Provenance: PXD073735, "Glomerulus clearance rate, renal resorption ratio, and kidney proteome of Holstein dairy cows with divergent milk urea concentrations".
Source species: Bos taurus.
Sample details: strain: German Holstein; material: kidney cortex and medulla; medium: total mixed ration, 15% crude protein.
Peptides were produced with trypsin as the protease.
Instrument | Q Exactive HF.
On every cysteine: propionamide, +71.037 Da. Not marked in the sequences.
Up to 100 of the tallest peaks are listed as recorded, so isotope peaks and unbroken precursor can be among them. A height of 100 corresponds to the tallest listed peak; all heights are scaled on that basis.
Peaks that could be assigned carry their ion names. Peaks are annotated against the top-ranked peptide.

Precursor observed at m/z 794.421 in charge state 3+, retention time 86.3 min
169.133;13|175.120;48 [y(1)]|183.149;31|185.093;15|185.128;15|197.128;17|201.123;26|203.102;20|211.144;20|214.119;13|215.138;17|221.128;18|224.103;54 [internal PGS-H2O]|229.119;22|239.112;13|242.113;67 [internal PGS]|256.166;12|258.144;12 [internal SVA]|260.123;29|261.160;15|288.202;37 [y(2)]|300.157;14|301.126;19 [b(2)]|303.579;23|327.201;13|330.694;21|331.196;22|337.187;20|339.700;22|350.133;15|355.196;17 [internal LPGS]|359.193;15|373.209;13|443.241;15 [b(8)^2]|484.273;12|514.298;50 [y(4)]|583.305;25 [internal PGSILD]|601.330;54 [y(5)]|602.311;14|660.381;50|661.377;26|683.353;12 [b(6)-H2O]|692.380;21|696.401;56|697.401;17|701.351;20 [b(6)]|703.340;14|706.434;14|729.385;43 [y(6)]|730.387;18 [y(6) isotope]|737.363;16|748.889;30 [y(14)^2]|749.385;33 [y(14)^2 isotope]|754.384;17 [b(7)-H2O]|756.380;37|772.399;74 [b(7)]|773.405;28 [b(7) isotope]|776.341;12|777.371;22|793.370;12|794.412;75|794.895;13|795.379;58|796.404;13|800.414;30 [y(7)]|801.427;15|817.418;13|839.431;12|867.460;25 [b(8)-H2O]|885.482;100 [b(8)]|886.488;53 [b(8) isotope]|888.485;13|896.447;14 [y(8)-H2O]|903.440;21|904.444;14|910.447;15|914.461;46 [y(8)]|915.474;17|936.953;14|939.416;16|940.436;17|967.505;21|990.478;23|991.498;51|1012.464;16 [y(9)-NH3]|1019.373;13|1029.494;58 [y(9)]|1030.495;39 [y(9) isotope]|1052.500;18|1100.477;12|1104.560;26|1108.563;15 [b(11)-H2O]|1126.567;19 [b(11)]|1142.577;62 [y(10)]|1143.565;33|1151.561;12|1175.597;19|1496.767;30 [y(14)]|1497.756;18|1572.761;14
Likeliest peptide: HYTLSVALPGSILDNAQSPELR
Confidence: 99%
Mods: none | Molecular formula: C105H169N29O34 | Monoisotopic mass: 2380.2387 Da | Organism: Bos taurus | Order not shown by the fragments: H1-Y2, T3-V6, P9-S11, P19-E20